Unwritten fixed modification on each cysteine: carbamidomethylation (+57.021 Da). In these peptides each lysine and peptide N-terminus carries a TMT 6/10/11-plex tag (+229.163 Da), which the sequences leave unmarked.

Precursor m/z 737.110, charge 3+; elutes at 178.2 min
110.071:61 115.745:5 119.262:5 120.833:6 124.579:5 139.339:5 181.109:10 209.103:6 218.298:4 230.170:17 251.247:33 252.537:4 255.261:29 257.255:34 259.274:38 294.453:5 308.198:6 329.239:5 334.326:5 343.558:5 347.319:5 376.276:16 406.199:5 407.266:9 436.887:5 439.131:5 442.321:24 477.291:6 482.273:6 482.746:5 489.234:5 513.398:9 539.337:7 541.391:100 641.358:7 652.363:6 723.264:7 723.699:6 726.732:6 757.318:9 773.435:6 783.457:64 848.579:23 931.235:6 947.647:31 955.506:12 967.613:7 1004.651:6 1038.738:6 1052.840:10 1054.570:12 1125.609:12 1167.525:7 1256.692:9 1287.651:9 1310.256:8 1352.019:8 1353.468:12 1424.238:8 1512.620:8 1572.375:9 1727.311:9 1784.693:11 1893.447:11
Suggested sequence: VLVPPIVHAVGDPFYK (0.99)
Molecular formula: C102[13C]8H171N21[15N]2O24; Calculated monoisotopic mass: 2208.3076 Da; Matched intensity: 50%; Bond coverage: 11 of 15; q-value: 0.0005
Fragment assignments: 541.391 is b(3); 783.457 is y(4); 110.071 is immonium H; 947.647 is b(7); 442.321 is b(2); 848.579 is b(6); 230.170 is whole tag; 376.276 is y(1); 1125.609 is y(8); 955.506 is y(6); 1054.570 is y(7); 181.109 is int. HA-CO; 513.398 is a(3); 407.266 is int. LVPP; 539.337 is y(2); 209.103 is int. HA; 308.198 is int. PPI; 329.239 is b(1)

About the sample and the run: The sample comes from Mytilus galloprovincialis. The sample: run type: fraction series; material: gills; mixed conditions: control, solvent control (acetone) and TDCPP 10 µg/L at 7 and 28 days; extract: high pH reversed-phase peptide fraction; fraction: fraction 8. The proteins had been digested by trypsin. Measured on LTQ Orbitrap Elite.